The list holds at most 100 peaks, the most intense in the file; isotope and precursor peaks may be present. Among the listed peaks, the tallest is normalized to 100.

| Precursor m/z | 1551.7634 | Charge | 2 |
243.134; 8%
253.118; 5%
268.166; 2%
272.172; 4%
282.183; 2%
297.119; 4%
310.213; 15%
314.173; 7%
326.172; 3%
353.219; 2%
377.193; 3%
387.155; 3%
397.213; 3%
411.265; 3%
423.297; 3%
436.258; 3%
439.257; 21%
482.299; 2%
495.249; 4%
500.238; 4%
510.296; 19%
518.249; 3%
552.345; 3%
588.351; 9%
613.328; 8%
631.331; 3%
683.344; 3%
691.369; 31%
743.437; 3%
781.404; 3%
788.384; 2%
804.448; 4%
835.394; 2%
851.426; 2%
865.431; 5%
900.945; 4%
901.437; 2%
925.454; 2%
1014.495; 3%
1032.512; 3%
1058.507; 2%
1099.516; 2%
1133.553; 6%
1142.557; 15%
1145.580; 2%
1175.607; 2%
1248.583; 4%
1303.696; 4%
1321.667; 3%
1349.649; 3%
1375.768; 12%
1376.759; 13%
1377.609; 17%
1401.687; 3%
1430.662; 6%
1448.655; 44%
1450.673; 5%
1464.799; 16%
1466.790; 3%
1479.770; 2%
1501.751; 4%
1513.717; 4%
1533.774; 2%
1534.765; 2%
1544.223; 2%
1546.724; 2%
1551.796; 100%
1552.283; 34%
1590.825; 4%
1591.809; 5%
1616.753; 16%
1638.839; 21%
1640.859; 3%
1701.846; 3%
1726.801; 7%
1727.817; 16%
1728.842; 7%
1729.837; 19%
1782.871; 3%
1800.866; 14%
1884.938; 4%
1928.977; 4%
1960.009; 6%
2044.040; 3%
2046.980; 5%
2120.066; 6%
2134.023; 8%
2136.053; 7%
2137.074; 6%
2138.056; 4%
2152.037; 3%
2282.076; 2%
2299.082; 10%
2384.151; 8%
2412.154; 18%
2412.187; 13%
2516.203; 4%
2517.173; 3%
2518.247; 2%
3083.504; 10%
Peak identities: 253.118 = y2 +AY, 495.249 = y4 +IE, 691.369 = y6 +PV, 804.448 = y7 +L, 518.249 = b5, 631.331 = b6 +I, 1032.512 = b9 +YTH, 1133.553 = b10 +T, 1248.583 = b11 +D, 1377.609 = b12 +E, 1448.655 = b13 +A, 1616.753 = b15 +PA, 1729.837 = b16 +L, 865.431 = b16++, 1800.866 = b17 +A, 900.945 = b17++, 2152.037 = b20 +TYS, 2299.082 = b21 +F, 2412.154 = b22 +L, 387.155 = b4-H2O, 500.238 = b5-H2O, 613.328 = b6-H2O, 1014.495 = b9-H2O, 1430.662 = b13-H2O, 1782.871 = b17-H2O, 2046.980 = b19-H2O, 2134.023 = b20-H2O, 1701.846 = a16, 243.134 = internal IE, 282.183 = internal PAL, 310.213 = internal LPV, 314.173 = internal IEA, 353.219 = internal APAL, 423.297 = internal LPVI, 439.257 = internal PVIE, 510.296 = internal PVIEA
Match: TDSTIIYTHTDEAPALATYSFLPVIEAY - confident
Elemental formula: C143H212N30O47
Precursor error: +0.0 ppm
Matched intensity: 43%
Backbone bonds with an ion: 15 of 27
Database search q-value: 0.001
Organism: Streptomyces rimosus
Precursor neutral mass: 3101.512 Da

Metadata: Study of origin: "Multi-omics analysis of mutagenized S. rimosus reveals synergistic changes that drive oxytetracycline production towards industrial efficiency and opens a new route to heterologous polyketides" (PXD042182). The sample was prepared from Streptomyces rimosus subsp. rimosus. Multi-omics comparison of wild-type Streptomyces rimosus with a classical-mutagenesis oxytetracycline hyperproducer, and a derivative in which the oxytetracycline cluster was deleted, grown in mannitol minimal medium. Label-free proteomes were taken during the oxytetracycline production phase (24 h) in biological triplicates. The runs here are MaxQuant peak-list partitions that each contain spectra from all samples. Sample details: material: cells. Digest: trypsin. The data come from Q Exactive HF. Where isotope peaks gave a fragment's charge, it was converted to its singly charged m/z.